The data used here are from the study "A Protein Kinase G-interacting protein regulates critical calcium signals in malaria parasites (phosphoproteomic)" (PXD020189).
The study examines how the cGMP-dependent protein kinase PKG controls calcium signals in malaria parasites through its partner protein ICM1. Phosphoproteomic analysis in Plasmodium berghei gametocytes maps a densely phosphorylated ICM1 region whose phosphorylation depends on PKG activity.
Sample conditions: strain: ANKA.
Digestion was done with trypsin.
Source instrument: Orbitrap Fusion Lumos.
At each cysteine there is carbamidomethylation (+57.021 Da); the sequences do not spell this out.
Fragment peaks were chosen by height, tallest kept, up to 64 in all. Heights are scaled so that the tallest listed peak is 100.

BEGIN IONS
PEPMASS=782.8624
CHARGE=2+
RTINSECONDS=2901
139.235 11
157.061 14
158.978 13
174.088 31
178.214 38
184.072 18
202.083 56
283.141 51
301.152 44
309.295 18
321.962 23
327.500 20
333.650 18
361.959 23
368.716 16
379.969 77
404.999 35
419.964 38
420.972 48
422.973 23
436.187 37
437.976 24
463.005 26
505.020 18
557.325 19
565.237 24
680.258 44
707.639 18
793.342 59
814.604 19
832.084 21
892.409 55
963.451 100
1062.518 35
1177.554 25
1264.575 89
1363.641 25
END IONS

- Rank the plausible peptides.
  #1 NSVSDVAVLDECEK (99%)

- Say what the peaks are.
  [(963.451, "y8"), (1264.575, "y11"), (793.342, "y6"), (202.083, "b2"), (892.409, "y7"), (283.141, "b3-H2O"), (680.258, "y5"), (301.152, "b3"), (436.187, "y3"), (1062.518, "y9"), (174.088, "a2"), (1363.641, "y12"), (1177.554, "y10"), (565.237, "y4"), (184.072, "b2-H2O")]